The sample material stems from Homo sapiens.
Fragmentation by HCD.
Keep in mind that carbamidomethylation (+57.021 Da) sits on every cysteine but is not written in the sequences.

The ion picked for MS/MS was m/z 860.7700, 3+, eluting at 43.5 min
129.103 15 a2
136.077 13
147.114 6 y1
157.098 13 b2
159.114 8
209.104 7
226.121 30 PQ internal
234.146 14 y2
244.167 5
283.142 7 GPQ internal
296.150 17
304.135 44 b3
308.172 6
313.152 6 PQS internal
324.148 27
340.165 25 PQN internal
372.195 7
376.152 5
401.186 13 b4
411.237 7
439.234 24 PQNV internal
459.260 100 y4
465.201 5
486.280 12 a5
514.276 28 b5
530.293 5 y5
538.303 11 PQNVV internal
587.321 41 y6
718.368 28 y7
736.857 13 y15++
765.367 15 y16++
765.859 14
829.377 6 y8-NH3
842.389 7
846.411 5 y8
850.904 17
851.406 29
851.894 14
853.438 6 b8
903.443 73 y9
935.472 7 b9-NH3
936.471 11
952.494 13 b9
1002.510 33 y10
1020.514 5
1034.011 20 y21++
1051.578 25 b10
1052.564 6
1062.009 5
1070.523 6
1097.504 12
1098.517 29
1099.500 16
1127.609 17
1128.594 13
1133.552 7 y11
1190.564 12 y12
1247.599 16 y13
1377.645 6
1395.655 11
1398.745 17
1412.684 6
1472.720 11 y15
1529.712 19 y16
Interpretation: GVM(+15.99)PLPQNVVGPQGGMVGQMGAPQSK
Probability: 0.99
Modified residues: oxidation on M3
Formula: C109H182N32O34S3
Calculated mass: 2579.2658 Da
Precursor error: +8.6 ppm
Matched intensity: 67%
Bonds covered: 20 of 25
From protein: Stromal membrane-associated protein 1 (SMAP1, Q8IYB5)
Organism: Homo sapiens